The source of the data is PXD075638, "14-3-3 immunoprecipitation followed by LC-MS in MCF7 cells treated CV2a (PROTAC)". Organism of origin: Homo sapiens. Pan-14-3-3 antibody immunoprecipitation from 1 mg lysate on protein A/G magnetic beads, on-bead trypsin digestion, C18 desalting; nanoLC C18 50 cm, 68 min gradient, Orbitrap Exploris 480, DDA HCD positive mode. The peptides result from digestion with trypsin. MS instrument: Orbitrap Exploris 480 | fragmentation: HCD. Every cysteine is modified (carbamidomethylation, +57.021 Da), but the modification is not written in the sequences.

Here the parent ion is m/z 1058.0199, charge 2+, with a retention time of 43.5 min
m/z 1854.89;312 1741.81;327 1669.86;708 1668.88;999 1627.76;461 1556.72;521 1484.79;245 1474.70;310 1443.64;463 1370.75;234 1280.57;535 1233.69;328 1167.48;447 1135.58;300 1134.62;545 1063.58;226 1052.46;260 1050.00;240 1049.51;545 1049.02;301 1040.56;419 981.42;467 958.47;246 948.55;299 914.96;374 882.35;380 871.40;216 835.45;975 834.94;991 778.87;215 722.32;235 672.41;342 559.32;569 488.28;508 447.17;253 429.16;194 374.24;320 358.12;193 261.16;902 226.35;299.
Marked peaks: 261.16 (y2) | 374.24 (y3) | 429.16 (b5-18) | 447.17 (b5) | 488.28 (y4) | 559.32 (y5) | 672.41 (y6) | 722.32 (b15^2+) | 778.87 (b16^2+) | 834.94 (y16^2+) | 871.40 (b18^2+) | 882.35 (b10) | 914.96 (y17^2+) | 948.55 (y8) | 958.47 (y18^2+) | 981.42 (b11) | 1049.02 (precursor-18^2+) | 1049.51 (precursor-17^2+) | 1052.46 (b12) | 1063.58 (y9) | 1134.62 (y10) | 1167.48 (b13) | 1233.69 (y11) | 1280.57 (b14) | 1370.75 (y12) | 1443.64 (b15) | 1484.79 (y14) | 1556.72 (b16) | 1627.76 (b17) | 1668.88 (y16) | 1741.81 (b18) | 1854.89 (b19)
Best match: AGASCPSGGHVADIYLANINK (99%)
Modified residues: only the fixed ones
Chemical formula: C90H143N27O30S
Precursor mass error: +1.8 ppm
Explained intensity: 79%
Bonds covered: 15 of 20
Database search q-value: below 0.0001
Protein: SLIT-ROBO Rho GTPase-activating protein 2 (SRGAP2, O75044)
Residues: 816-836
Order not fixed by the main ion series: A1-A3, P6-S7, N20-K21